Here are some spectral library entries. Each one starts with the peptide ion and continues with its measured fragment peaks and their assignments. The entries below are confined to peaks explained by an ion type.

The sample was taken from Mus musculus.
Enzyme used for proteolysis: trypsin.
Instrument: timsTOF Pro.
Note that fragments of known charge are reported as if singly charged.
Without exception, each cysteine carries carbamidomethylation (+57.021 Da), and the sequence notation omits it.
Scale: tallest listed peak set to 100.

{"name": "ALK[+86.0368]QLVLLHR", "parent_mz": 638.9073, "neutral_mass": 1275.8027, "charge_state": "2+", "peak_list": [[312.18, 5, "y2"], [399.25, 1, "b3"], [456.28, 5, "LK[+86.0368]Q internal"], [527.32, 3, "b4"], [538.35, 5, "y4"], [603.39, 2, "y9 2+"], [733.48, 1, "y6-NH3"], [739.48, 3, "b6"], [750.50, 6, "y6"], [878.56, 12, "y7"], [1092.69, 9, "y8"], [1276.81, 100, "p"]]}
P(correct): 90%

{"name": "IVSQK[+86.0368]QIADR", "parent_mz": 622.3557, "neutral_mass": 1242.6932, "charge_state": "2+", "peak_list": [[290.15, 2, "y2"], [361.18, 6, "y3"], [410.24, 2, "b4-H2O"], [430.23, 1, "SQK[+86.0368] internal"], [472.76, 2, "y7 2+"], [474.27, 4, "y4"], [529.30, 1, "VSQK[+86.0368] internal"], [558.29, 1, "SQK[+86.0368]Q internal"], [602.32, 10, "y5"], [642.38, 5, "b5"], [770.44, 3, "b6"], [816.46, 16, "y6"], [883.53, 6, "b7"], [944.52, 8, "y7"], [954.57, 2, "b8"], [1013.53, 4, "y8-H2O"], [1031.55, 66, "y8"], [1130.62, 11, "y9"], [1243.70, 100, "p"]]}
P(correct): 90%

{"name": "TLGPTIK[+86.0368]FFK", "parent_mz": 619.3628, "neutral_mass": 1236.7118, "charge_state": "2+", "peak_list": [[272.16, 3, "b3"], [441.25, 3, "y3"], [470.26, 2, "b5"], [483.78, 9, "y7 2+"], [583.35, 2, "b6"], [655.38, 9, "y4"], [768.47, 3, "y5"], [779.47, 2, "b7-H2O"], [869.51, 10, "y6"], [966.56, 17, "y7"], [1005.58, 9, "y8-H2O"], [1023.59, 100, "y8"], [1136.68, 5, "y9"], [1237.72, 50, "p"]]}
P(correct): 90%